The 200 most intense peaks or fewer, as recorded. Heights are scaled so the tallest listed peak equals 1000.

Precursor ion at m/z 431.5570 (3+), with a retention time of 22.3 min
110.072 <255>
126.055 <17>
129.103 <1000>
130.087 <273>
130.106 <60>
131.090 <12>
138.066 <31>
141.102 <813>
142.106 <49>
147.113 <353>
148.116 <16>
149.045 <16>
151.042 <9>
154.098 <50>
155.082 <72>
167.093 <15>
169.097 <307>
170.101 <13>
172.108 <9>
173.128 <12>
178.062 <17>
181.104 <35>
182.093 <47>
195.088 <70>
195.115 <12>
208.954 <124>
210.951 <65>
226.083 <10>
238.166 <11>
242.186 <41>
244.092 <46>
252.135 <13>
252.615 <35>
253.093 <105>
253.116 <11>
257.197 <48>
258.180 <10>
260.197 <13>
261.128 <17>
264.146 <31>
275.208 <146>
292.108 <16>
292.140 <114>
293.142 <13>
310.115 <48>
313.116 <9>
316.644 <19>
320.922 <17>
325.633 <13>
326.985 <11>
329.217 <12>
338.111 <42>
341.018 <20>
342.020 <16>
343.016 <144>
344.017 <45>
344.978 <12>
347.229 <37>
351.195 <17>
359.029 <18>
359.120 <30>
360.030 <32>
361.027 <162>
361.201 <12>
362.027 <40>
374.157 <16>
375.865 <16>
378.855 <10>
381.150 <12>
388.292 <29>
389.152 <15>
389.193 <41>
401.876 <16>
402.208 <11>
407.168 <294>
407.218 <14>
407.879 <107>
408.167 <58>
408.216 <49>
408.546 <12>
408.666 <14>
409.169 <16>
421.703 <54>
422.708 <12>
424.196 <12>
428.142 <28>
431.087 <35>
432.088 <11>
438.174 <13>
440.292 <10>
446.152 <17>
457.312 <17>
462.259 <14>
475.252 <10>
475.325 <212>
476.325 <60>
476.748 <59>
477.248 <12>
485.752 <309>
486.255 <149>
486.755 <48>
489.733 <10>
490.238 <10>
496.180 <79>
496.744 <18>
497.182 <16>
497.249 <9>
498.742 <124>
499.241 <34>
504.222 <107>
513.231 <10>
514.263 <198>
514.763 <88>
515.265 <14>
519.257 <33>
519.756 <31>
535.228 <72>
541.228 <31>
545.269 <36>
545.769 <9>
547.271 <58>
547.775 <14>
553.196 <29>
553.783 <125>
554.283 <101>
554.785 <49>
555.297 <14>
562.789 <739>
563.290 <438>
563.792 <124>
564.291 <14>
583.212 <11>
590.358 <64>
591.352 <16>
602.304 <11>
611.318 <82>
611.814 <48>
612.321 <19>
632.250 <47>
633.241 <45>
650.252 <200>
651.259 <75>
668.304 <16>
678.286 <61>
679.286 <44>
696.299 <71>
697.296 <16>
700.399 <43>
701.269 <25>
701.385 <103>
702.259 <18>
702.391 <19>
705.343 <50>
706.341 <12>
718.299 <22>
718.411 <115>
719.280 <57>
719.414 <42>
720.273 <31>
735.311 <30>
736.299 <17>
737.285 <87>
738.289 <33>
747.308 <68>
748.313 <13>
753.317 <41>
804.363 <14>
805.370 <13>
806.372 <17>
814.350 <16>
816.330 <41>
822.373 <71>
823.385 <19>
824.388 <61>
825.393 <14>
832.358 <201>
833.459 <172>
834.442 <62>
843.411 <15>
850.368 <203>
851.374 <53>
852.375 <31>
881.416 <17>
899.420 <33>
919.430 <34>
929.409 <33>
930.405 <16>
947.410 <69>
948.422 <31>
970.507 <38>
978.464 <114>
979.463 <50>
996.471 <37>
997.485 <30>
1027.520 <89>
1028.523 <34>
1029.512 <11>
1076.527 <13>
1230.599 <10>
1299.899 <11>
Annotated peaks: [(110.07, "immonium H"), (129.10, "y1-H2O"), (130.09, "y1-NH3"), (130.11, "y1-H2O+i"), (131.09, "y1-NH3+i"), (141.10, "a2"), (142.11, "a2+i"), (147.11, "y1"), (148.12, "y1+i"), (155.08, "int PG"), (167.09, "int GH-CO"), (169.10, "b2"), (170.10, "b2+i"), (195.09, "int GH"), (238.17, "y4^2"), (242.19, "int LK"), (244.09, "int DQ"), (252.14, "int PPG"), (253.09, "int HD"), (257.20, "y2-H2O"), (258.18, "y2-NH3"), (275.21, "y2"), (292.14, "int PGH"), (293.14, "int PGH+i"), (310.12, "int GHD"), (329.22, "int SLK"), (351.20, "y6-NH3^2"), (359.12, "int DQD"), (381.15, "int HDQ"), (388.29, "y3"), (389.19, "int PPGH"), (407.17, "int PGHD"), (407.88, "y11^3"), (408.22, "y11^3+i"), (408.55, "y11^3+2i"), (438.17, "int GHDQ"), (446.15, "int DQDS"), (457.31, "y4-H2O"), (475.33, "y4"), (476.33, "y4+i"), (476.75, "y8-H2O^2"), (477.25, "y8-H2O^2+i"), (485.75, "y8^2"), (486.26, "y8^2+i"), (486.76, "y8^2+2i"), (496.18, "int HDQD"), (497.18, "int HDQD+i"), (504.22, "int PPGHD"), (514.26, "y9^2"), (514.76, "y9^2+i"), (515.27, "y9^2+2i"), (535.23, "int PGHDQ"), (553.78, "y10-H2O^2"), (554.28, "y10-H2O^2+i"), (554.79, "y10-H2O^2+2i"), (562.79, "y10^2"), (563.29, "y10^2+i"), (563.79, "y10^2+2i"), (564.29, "y10^2+3i"), (590.36, "y5"), (611.32, "y11^2"), (611.81, "y11^2+i"), (612.32, "y11^2+2i"), (650.25, "int PGHDQD"), (651.26, "int PGHDQD+i"), (700.40, "y6-H2O"), (701.39, "y6-NH3"), (702.39, "y6-NH3+i"), (718.41, "y6"), (719.41, "y6+i"), (1027.52, "y9"), (1028.52, "y9+i")]
Best candidate: APPGHDQDSLKK (99%)
Molecular formula: C55H89N17O19; Theoretical neutral mass: 1291.6521 Da; Share of listed intensity explained: 66%; Bonds covered: 10 of 11; Protein match: Golgi-associated PDZ and coiled-coil motif-containing protein (GOPC, Q9HD26); Species: Homo sapiens; Observed mass: 1291.649 Da; Residues whose order the peaks leave open: H5-D6

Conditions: The sample was sourced from Homo sapiens. The experiment used HCD for fragmentation.